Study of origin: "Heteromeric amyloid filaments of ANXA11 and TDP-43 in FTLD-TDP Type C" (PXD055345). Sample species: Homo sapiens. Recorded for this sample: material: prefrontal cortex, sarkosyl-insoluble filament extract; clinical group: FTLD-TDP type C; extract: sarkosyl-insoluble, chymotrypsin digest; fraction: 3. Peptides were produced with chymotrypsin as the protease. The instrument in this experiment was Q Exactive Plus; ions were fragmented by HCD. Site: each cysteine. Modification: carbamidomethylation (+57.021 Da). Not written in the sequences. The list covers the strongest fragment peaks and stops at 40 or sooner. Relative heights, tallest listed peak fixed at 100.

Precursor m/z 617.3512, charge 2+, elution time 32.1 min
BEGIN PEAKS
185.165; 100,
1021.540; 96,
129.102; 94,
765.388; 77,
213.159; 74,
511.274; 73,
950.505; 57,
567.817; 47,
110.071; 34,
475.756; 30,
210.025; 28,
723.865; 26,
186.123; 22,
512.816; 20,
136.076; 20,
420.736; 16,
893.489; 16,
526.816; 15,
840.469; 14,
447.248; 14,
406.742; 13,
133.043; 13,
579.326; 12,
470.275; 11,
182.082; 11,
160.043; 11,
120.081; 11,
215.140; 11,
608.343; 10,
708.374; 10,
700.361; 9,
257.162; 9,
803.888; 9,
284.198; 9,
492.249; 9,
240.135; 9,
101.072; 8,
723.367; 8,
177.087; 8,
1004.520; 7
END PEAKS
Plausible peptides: {"VLAGKGERQLY": "99%"}
Molecular formula: C55H92N16O16 | Error: +0.1 ppm | Share of listed intensity explained: 68% | Cleavages seen: 9 of 10 | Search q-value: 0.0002 | From protein: Coronin-7 (CORO7, P57737) | Location: 276-286 | Observed mass: 1232.688 Da
Peak identities: 185.165 [a2] | 1021.540 [y9] | 765.388 [y6] | 213.159 [b2] | 511.274 [y9++] | 950.505 [y8] | 567.817 [y10++] | 475.756 [y8++] | 186.123 [int. GK] | 136.076 [immonium Y] | 893.489 [y7] | 526.816 [b10++] | 447.248 [y7++] | 579.326 [y4] | 470.275 [b9++] | 182.082 [y1] | 608.343 [precursor-H2O++] | 708.374 [y5] | 257.162 [int. AGK] | 284.198 [b3] | 101.072 [immonium Q] | 1004.520 [y9-NH3]